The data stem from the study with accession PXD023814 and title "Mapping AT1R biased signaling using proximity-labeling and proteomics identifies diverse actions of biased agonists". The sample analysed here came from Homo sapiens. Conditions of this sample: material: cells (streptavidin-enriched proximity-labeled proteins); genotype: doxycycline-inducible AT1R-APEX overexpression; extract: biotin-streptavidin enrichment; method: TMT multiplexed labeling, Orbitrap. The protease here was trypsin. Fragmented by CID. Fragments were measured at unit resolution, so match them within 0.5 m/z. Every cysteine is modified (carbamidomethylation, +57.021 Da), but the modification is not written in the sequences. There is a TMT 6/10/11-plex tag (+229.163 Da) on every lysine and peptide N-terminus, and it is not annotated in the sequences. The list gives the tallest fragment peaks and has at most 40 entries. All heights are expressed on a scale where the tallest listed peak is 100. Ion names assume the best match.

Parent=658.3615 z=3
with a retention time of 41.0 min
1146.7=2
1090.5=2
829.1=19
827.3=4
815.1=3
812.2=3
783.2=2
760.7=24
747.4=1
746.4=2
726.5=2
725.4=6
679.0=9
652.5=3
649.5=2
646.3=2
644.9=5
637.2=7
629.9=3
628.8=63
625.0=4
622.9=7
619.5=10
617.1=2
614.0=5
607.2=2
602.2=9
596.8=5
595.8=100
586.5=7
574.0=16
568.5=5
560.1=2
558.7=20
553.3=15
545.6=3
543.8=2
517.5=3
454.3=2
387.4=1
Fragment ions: 517.5 is b6^2, 553.3 is b11^3, 574.0 is b7^2, 595.8 is b12^3, 628.8 is b13^3, 652.5 is precursor-H2O^3, 679.0 is b9^2, 760.7 is b10^2, 827.3 is y7, 829.1 is b11^2, 1146.7 is b7
Possible peptides:
  EREEFLIPIYHQVA | medium